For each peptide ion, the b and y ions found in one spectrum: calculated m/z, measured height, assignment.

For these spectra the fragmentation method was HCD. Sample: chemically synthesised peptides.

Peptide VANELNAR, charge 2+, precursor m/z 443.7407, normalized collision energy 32
MZ:171.113, intensity:31, annotation:b2
MZ:175.119, intensity:10, annotation:y1
MZ:246.156, intensity:6, annotation:y2
MZ:285.156, intensity:6, annotation:b3
MZ:358.688, intensity:1, annotation:y6++
MZ:360.199, intensity:25, annotation:y3
MZ:414.198, intensity:2, annotation:b4
MZ:473.283, intensity:45, annotation:y4
MZ:602.326, intensity:29, annotation:y5
MZ:716.369, intensity:100, annotation:y6
MZ:787.406, intensity:62, annotation:y7

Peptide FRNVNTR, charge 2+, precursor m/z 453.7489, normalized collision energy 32
MZ:175.119, intensity:46, annotation:y1
MZ:276.167, intensity:7, annotation:y2
MZ:304.177, intensity:14, annotation:b2
MZ:380.215, intensity:11, annotation:y6++
MZ:390.210, intensity:18, annotation:y3
MZ:418.220, intensity:11, annotation:b3
MZ:489.278, intensity:29, annotation:y4
MZ:517.288, intensity:14, annotation:b4
MZ:603.321, intensity:100, annotation:y5
MZ:631.331, intensity:36, annotation:b5
MZ:732.379, intensity:14, annotation:b6

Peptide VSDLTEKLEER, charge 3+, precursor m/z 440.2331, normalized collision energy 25
MZ:175.119, intensity:2, annotation:y1
MZ:187.108, intensity:7, annotation:b2
MZ:302.135, intensity:2, annotation:b3
MZ:304.162, intensity:6, annotation:y2
MZ:337.695, intensity:1, annotation:y5++
MZ:433.204, intensity:3, annotation:y3
MZ:452.740, intensity:10, annotation:y7++
MZ:509.282, intensity:14, annotation:y8++
MZ:546.288, intensity:5, annotation:y4
MZ:566.796, intensity:36, annotation:y9++
MZ:610.312, intensity:100, annotation:y10++
MZ:674.383, intensity:3, annotation:y5
MZ:803.426, intensity:2, annotation:y6
MZ:904.473, intensity:2, annotation:y7

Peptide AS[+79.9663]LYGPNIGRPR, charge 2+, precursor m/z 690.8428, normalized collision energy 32
MZ:175.119, intensity:31, annotation:y1
MZ:272.172, intensity:92, annotation:y2
MZ:405.241, intensity:57, annotation:y7++
MZ:433.751, intensity:100, annotation:y8++
MZ:485.294, intensity:44, annotation:y4
MZ:515.283, intensity:72, annotation:y9++
MZ:571.825, intensity:66, annotation:y10++
MZ:809.474, intensity:55, annotation:y7
MZ:866.495, intensity:96, annotation:y8
MZ:1029.559, intensity:45, annotation:y9

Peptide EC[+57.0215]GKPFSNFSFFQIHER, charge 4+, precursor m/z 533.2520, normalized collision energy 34
MZ:175.119, intensity:31, annotation:y1
MZ:221.114, intensity:11, annotation:y3++
MZ:277.656, intensity:7, annotation:y4++
MZ:290.081, intensity:8, annotation:b2
MZ:304.162, intensity:34, annotation:y2
MZ:341.685, intensity:6, annotation:y5++
MZ:415.219, intensity:53, annotation:y6++
MZ:441.220, intensity:100, annotation:y3
MZ:442.219, intensity:19, annotation:y10+++
MZ:488.754, intensity:45, annotation:y7++
MZ:532.270, intensity:49, annotation:y8++
MZ:552.604, intensity:14, annotation:y13+++
MZ:554.305, intensity:95, annotation:y4
MZ:605.804, intensity:16, annotation:y9++
MZ:614.309, intensity:6, annotation:y15+++
MZ:682.363, intensity:95, annotation:y5
MZ:706.341, intensity:13, annotation:y11++
MZ:779.875, intensity:5, annotation:y12++
MZ:806.350, intensity:3, annotation:b7
MZ:828.402, intensity:20, annotation:y13++
MZ:829.432, intensity:92, annotation:y6
MZ:976.500, intensity:31, annotation:y7
MZ:1063.532, intensity:28, annotation:y8
MZ:1210.600, intensity:4, annotation:y9
MZ:1411.675, intensity:3, annotation:y11

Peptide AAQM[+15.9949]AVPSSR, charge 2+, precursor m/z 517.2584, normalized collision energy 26
MZ:143.081, intensity:4, annotation:b2
MZ:175.119, intensity:2, annotation:y1
MZ:271.140, intensity:9, annotation:b3
MZ:349.183, intensity:2, annotation:y3
MZ:382.192, intensity:2, annotation:y7++
MZ:418.175, intensity:9, annotation:b4
MZ:446.236, intensity:100, annotation:y4
MZ:481.740, intensity:6, annotation:y9++
MZ:489.213, intensity:6, annotation:b5
MZ:545.304, intensity:15, annotation:y5
MZ:588.281, intensity:19, annotation:b6
MZ:616.341, intensity:21, annotation:y6
MZ:763.377, intensity:20, annotation:y7
MZ:891.435, intensity:3, annotation:y8

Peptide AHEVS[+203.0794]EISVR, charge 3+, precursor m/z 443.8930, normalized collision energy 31
MZ:175.119, intensity:10, annotation:y1
MZ:209.103, intensity:100, annotation:b2
MZ:274.187, intensity:3, annotation:y2
MZ:338.146, intensity:52, annotation:b3
MZ:361.219, intensity:7, annotation:y3
MZ:437.214, intensity:9, annotation:b4
MZ:474.303, intensity:12, annotation:y4
MZ:603.346, intensity:7, annotation:y5

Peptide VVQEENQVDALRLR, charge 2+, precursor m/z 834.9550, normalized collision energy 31
MZ:175.119, intensity:32, annotation:y1
MZ:199.144, intensity:13, annotation:b2
MZ:288.203, intensity:11, annotation:y2
MZ:327.203, intensity:15, annotation:b3
MZ:444.304, intensity:4, annotation:y3
MZ:456.245, intensity:10, annotation:b4
MZ:485.793, intensity:3, annotation:y8++
MZ:542.815, intensity:41, annotation:y9++
MZ:557.388, intensity:2, annotation:y4
MZ:585.288, intensity:8, annotation:b5
MZ:607.336, intensity:28, annotation:y10++
MZ:628.425, intensity:100, annotation:y5
MZ:671.857, intensity:5, annotation:y11++
MZ:699.331, intensity:9, annotation:b6
MZ:735.887, intensity:25, annotation:y12++
MZ:743.452, intensity:9, annotation:y6
MZ:785.421, intensity:14, annotation:y13++
MZ:827.389, intensity:15, annotation:b7
MZ:842.521, intensity:6, annotation:y7
MZ:926.458, intensity:7, annotation:b8
MZ:970.579, intensity:3, annotation:y8
MZ:1041.485, intensity:15, annotation:b9
MZ:1084.622, intensity:7, annotation:y9
MZ:1213.665, intensity:4, annotation:y10
MZ:1342.707, intensity:4, annotation:y11
MZ:1381.707, intensity:7, annotation:b12
MZ:1494.791, intensity:7, annotation:b13

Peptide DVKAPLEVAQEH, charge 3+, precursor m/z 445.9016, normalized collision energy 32
MZ:156.077, intensity:100, annotation:y1
MZ:215.103, intensity:7, annotation:b2
MZ:242.611, intensity:4, annotation:y4++
MZ:256.147, intensity:5, annotation:b5++
MZ:285.119, intensity:33, annotation:y2
MZ:292.145, intensity:7, annotation:y5++
MZ:343.198, intensity:8, annotation:b3
MZ:377.211, intensity:2, annotation:b7++
MZ:413.178, intensity:17, annotation:y3
MZ:414.235, intensity:62, annotation:b4
MZ:461.735, intensity:4, annotation:y8++
MZ:484.215, intensity:88, annotation:y4
MZ:511.287, intensity:34, annotation:b5
MZ:526.293, intensity:2, annotation:b10++
MZ:561.301, intensity:3, annotation:y10++
MZ:583.283, intensity:39, annotation:y5
MZ:624.372, intensity:30, annotation:b6
MZ:712.326, intensity:16, annotation:y6
MZ:753.414, intensity:29, annotation:b7
MZ:922.463, intensity:4, annotation:y8

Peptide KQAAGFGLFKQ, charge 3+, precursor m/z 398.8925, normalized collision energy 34
MZ:147.076, intensity:36, annotation:y1
MZ:211.624, intensity:5, annotation:y3++
MZ:257.161, intensity:13, annotation:b2
MZ:268.166, intensity:8, annotation:y4++
MZ:275.171, intensity:77, annotation:y2
MZ:328.198, intensity:18, annotation:b3
MZ:399.235, intensity:15, annotation:b4
MZ:422.240, intensity:77, annotation:y3
MZ:456.257, intensity:100, annotation:b5
MZ:535.324, intensity:8, annotation:y4
MZ:592.345, intensity:28, annotation:y5
MZ:603.325, intensity:10, annotation:b6
MZ:660.346, intensity:23, annotation:b7

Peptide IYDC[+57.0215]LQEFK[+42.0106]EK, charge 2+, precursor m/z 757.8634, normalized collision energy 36
MZ:147.113, intensity:14, annotation:y1
MZ:276.155, intensity:27, annotation:y2
MZ:277.155, intensity:40, annotation:b2
MZ:392.182, intensity:27, annotation:b3
MZ:446.261, intensity:99, annotation:y3
MZ:552.212, intensity:9, annotation:b4
MZ:593.329, intensity:100, annotation:y4
MZ:665.296, intensity:2, annotation:b5
MZ:722.372, intensity:69, annotation:y5
MZ:850.430, intensity:59, annotation:y6
MZ:963.515, intensity:46, annotation:y7
MZ:1123.545, intensity:30, annotation:y8
MZ:1238.572, intensity:64, annotation:y9
MZ:1239.571, intensity:10, annotation:b9
MZ:1401.635, intensity:17, annotation:y10

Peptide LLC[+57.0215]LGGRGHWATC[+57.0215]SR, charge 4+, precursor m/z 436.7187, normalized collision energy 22
MZ:227.175, intensity:7, annotation:b2
MZ:387.206, intensity:1, annotation:b3
MZ:390.677, intensity:2, annotation:y6++
MZ:407.882, intensity:1, annotation:b11+++
MZ:415.528, intensity:1, annotation:y11+++
MZ:422.182, intensity:1, annotation:y3
MZ:453.223, intensity:5, annotation:y12+++
MZ:482.761, intensity:3, annotation:b9++
MZ:506.566, intensity:100, annotation:y13+++
MZ:523.229, intensity:7, annotation:y4
MZ:544.261, intensity:50, annotation:y14+++
MZ:594.266, intensity:6, annotation:y5
MZ:622.789, intensity:17, annotation:y11++
MZ:679.331, intensity:11, annotation:y12++
MZ:759.346, intensity:2, annotation:y13++
MZ:780.346, intensity:2, annotation:y6